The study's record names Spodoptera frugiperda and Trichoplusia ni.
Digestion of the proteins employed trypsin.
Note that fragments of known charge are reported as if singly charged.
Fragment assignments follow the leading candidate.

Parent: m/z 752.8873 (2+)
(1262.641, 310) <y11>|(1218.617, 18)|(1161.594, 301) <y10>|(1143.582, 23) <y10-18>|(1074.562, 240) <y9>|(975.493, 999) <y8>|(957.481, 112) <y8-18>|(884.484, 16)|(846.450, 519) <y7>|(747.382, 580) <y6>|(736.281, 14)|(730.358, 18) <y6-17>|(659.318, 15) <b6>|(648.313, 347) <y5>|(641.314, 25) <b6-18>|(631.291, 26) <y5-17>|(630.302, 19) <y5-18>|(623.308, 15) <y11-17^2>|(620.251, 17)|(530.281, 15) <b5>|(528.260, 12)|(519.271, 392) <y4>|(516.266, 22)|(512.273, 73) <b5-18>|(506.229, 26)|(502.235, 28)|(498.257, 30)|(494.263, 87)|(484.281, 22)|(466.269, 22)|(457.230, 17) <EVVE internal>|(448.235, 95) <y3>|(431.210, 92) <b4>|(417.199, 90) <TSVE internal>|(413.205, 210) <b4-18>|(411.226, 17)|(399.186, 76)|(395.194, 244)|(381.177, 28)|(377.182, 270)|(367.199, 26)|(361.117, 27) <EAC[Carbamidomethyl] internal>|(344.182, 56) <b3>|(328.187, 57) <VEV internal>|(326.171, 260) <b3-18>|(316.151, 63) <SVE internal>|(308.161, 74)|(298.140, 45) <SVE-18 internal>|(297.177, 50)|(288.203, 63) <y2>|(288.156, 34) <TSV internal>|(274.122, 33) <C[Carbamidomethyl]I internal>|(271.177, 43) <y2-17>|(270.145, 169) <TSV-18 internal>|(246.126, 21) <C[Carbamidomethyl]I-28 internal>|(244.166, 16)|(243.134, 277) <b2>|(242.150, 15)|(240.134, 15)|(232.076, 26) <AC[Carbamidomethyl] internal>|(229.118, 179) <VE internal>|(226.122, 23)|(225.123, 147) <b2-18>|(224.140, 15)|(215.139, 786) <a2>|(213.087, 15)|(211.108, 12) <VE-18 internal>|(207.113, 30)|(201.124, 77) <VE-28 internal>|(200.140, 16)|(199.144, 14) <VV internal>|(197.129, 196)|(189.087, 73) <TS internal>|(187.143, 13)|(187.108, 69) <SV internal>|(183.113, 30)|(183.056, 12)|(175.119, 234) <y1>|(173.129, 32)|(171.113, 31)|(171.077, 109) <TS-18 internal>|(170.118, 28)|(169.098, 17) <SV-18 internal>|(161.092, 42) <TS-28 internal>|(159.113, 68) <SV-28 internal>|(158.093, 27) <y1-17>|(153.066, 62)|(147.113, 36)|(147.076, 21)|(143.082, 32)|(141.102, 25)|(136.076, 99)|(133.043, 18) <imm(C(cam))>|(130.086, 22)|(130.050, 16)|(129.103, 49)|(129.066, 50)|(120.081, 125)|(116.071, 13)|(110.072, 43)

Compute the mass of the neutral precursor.
(m/z − 1.00728) × 2 = 1503.760 Da.

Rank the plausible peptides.
EITSVEVVEAC[Carbamidomethyl]IR
Certainty: 0.99

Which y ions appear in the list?
y1, y2, y3, y4, y5, y6, y7, y8, y9, y10 and y11.

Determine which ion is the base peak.
The peak at m/z 975.493 comes from y8, that is, the last 8 residues (EVVEACIR), charge 1+.

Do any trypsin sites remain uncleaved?
None.

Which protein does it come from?
SFRICE_011556 (SFRICE_011556, A0A2H1VC32, Spodoptera frugiperda), residues 66 to 78; the same sequence is also encoded elsewhere (other genes: 1).